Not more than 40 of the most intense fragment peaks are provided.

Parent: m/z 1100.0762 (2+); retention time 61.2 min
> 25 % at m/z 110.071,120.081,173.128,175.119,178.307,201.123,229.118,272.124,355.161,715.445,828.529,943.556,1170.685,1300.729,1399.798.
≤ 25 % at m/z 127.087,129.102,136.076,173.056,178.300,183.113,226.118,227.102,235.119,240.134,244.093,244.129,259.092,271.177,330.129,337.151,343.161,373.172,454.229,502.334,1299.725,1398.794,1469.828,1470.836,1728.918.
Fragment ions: y_1 +R 175.119, y_4 +TLL 502.334, y_7 +GGV 715.445, y_8 +I 828.529, y_9 +D 943.556, y_11 +NI 1170.685, y_12 +E 1299.725, y_13 +V 1398.794, y_14 +A 1469.828, b_2 +DG 173.056, b_3 +V 272.124, b_4 +T 373.172, y_2-NH3 271.177, b_4-H2O 355.161, b_5-H2O 454.229, a_3 244.129, internal-VT-CO 173.128, internal-VT-H2O 183.113, internal-VT 201.123, internal-VE 229.118, internal-EN 244.093, internal-EE 259.092, internal-EEA 330.129, internal-VEN 343.161, y_12 iso1 1300.729, y_13 iso1 1399.798, y_14 iso1 1470.836
Best match: DGVTVEEAVENIDIGGVTLLR
Confidence in the match: very strong, 99%
Mass error: -2.4 ppm | Share of listed intensity explained: 74% | Bonds covered: 12 of 20 | Taxon: Scylla paramamosain | Residues whose order the peaks leave open: D1-G2, V5-E7, N11-I12, G15-V17, T18-L20

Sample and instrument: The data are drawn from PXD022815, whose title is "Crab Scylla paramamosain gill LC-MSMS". The biological source of the sample is Scylla paramamosain. The proteins underwent trypsin digestion. The mass spectrometer used was Orbitrap Fusion Lumos, with HCD as the fragmentation method.